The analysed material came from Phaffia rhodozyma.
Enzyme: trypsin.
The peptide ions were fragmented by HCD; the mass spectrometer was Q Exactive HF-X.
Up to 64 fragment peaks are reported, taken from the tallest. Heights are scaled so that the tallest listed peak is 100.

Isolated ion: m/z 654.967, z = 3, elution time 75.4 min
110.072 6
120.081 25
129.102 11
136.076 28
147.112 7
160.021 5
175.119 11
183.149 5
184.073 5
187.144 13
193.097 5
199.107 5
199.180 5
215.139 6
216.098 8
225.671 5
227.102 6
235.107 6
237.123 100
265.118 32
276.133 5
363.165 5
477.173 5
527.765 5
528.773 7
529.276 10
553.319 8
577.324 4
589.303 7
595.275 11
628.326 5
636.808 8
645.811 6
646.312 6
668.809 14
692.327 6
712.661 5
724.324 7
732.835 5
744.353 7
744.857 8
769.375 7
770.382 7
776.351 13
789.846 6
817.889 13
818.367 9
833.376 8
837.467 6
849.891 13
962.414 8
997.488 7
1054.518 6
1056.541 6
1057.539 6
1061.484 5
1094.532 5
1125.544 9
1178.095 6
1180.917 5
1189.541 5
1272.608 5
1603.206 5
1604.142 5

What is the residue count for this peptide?
16 residues.

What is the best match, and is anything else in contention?
TYFSQFGAVEHC[Carbamidomethyl]TIM[Oxidation]R
Posterior probability: 99%
Other contenders: none

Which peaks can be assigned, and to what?
110.072 → Imm-H
120.081 → Imm-F
136.076 → Imm-Y
175.119 → y1
187.144 → int. TI-CO
215.139 → int. TI
216.098 → int. SQ
235.107 → int. FS
237.123 → a2
265.118 → b2
276.133 → int. QF
363.165 → int. FSQ
595.275 → y10++
636.808 → y11-CH4SO++
668.809 → y11++
724.324 → y12-NH3++
732.835 → y12++
744.353 → y13-CH4SO++
744.857 → y13-CH4SO++ M+1
769.375 → y6-CH4SO
776.351 → y13++
817.889 → y14-CH4SO++
833.376 → y6
849.891 → y14++
962.414 → y7
997.488 → y8-CH4SO
1061.484 → y8
1125.544 → y10-CH4SO
1189.541 → y10
1272.608 → y11-CH4SO

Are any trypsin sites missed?
Zero.

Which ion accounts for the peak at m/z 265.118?
Identity of m/z 265.118: b2 - the first 2 residues (TY), charge 1+.

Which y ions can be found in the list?
y1, y6, y7, y8, y10, y11, y12, y13 and y14.

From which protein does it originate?
Heterogeneous nuclear ribonucleoprotein hrp1 (A0A0F7SXC5), residues 157 to 172.